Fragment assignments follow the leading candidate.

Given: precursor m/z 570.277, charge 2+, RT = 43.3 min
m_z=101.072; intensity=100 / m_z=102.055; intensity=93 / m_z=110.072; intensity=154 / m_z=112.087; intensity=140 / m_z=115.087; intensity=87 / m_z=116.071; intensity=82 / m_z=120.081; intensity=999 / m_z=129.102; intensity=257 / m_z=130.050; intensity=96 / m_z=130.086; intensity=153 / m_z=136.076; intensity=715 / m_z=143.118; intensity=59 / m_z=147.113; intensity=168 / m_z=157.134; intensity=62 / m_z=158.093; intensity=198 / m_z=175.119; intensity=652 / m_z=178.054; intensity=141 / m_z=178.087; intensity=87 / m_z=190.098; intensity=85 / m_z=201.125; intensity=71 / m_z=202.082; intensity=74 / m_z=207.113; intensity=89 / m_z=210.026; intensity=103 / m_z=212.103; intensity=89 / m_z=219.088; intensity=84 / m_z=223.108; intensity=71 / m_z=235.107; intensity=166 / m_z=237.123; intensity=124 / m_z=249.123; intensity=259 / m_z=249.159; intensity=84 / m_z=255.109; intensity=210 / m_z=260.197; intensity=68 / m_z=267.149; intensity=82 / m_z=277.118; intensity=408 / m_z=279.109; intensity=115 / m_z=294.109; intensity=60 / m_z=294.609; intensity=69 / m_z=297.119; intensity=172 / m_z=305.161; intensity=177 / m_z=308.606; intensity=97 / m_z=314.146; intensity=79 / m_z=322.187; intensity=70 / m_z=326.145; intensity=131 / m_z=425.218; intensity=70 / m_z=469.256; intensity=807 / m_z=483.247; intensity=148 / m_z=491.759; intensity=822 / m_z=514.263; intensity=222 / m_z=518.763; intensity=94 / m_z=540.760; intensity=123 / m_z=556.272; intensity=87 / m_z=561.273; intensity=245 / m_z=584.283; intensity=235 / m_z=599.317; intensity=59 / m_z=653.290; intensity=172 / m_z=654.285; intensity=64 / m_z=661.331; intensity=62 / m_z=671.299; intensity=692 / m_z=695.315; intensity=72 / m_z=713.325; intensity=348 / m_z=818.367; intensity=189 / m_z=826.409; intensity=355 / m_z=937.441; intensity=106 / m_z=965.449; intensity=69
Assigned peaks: 175.12 = y1 +R, 322.19 = y2 +F, 469.26 = y3 +F, 584.28 = y4 +D, 713.33 = y5 +E, 826.41 = y6 +I, 491.76 = y7 2+ +R, 314.15 = b2 +[Acetyl]-DR, 556.27 = b4 +IE, 671.30 = b5 +D, 818.37 = b6 +F, 158.09 = y1-NH3, 305.16 = y2-NH3, 695.32 = y5-H2O, 483.25 = y7-NH3 2+, 297.12 = b2-NH3, 653.29 = b5-H2O, 130.05 = a1, 561.27 = precursor-H2O 2+, 514.26 = int(RIED), 102.06 = imm(E), 112.09 = imm(R-NH3), 120.08 = imm(F)
Suggested sequence: [Acetyl]-DRIEDFFR [very strong, 99%]
Share of listed intensity explained: 57%
Protein: Zona pellucida-binding protein 2 (ZPBP2, Q6X784)
Location: 239-246
Precursor neutral mass: 1138.539 Da

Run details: The sample material stems from Homo sapiens. Recorded for this sample: material: ejaculated spermatozoa. The proteins were cleaved with trypsin. These are HCD spectra.